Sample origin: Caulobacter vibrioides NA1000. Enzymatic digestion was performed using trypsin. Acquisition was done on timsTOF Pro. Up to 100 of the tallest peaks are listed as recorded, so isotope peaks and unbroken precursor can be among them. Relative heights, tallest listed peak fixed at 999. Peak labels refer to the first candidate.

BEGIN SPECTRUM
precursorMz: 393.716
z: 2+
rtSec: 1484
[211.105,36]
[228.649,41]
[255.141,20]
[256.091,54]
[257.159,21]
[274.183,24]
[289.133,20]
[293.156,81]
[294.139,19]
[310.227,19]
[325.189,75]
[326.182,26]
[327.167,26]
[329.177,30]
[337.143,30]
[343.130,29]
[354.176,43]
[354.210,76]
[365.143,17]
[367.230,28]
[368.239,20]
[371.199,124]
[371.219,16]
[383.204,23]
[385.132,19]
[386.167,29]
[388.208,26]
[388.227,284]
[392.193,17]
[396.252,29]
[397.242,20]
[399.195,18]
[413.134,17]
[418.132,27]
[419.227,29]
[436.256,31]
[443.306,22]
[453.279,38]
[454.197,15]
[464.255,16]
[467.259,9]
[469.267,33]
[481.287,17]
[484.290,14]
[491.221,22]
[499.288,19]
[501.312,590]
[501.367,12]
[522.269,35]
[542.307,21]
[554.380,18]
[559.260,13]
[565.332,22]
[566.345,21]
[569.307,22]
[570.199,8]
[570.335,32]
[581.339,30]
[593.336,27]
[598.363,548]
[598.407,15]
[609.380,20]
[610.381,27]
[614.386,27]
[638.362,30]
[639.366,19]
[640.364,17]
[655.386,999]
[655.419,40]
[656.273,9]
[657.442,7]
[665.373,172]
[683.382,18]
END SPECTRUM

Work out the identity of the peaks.
- 257.159: y2-NH3
- 274.183: y2
- 371.199: y3-NH3
- 388.227: y3
- 484.290: y4-NH3
- 501.312: y4
- 581.339: y5-NH3
- 598.363: y5
- 638.362: y6-NH3
- 639.366: y6-NH3 13C
- 655.386: y6

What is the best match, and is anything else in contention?
MGPLNVR (0.99)

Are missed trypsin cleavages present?
None.

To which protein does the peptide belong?
Outer membrane lipoprotein (CCNA_03806, A0A0H3CCK7), residues 181 to 187.